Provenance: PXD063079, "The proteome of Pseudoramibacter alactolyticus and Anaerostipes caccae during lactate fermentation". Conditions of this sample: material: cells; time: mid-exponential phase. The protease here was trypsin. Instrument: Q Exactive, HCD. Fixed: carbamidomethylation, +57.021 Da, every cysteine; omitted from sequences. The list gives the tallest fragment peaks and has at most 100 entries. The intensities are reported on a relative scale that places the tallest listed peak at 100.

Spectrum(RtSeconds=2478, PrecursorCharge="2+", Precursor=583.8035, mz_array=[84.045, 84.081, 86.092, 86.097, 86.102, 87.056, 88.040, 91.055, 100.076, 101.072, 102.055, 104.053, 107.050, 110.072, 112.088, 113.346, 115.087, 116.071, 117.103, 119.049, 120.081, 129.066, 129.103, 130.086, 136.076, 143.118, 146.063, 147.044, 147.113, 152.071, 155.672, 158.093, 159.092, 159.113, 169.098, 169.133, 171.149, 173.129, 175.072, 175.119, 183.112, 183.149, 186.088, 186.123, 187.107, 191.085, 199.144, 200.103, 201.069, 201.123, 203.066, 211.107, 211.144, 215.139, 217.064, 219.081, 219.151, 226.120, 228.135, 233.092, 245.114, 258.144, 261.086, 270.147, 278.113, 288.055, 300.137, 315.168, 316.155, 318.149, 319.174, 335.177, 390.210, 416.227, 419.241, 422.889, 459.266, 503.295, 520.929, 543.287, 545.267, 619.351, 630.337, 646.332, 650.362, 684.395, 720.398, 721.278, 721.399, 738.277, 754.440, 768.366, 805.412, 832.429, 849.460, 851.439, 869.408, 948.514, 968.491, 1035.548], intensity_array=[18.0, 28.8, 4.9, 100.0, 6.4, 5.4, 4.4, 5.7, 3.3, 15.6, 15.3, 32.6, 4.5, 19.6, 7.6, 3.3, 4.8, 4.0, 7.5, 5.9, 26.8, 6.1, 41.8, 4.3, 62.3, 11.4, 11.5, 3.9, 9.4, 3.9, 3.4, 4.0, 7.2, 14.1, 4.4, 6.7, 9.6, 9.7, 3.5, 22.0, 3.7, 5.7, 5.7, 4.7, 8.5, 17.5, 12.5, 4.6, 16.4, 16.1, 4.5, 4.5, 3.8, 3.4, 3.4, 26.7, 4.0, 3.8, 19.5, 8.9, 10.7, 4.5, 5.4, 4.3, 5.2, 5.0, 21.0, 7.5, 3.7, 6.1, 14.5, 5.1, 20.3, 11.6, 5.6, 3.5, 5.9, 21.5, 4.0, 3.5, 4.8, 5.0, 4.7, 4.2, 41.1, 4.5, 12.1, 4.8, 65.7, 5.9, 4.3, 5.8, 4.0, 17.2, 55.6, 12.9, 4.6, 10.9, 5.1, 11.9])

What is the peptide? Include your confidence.
MSVQAFLAGSR
Confidence: firm, 99%
Runners-up: none found

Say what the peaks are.
Imm-L/I 86.097, y7 721.399, y8 849.460, y6 650.362, Imm-M 104.053, Imm-F 120.081, b2 219.081, y1 175.119, y5 503.295, b3-18 300.137, y4 390.210, VQ internal 228.135, Imm-Q-17 84.045, a2 191.085, y8-17 832.429, b2-18 201.069, Imm-Q 101.072, y3 319.174, SV-28 internal 159.113, y8-18^2+ 416.227, SV internal 187.107, Imm-R-17 112.088, SVQ internal 315.168, AG internal 129.066, b3 318.149, QA internal 200.103, SV-18 internal 169.098, y1-17 158.093

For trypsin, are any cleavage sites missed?
No.

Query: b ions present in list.
b2 and b3.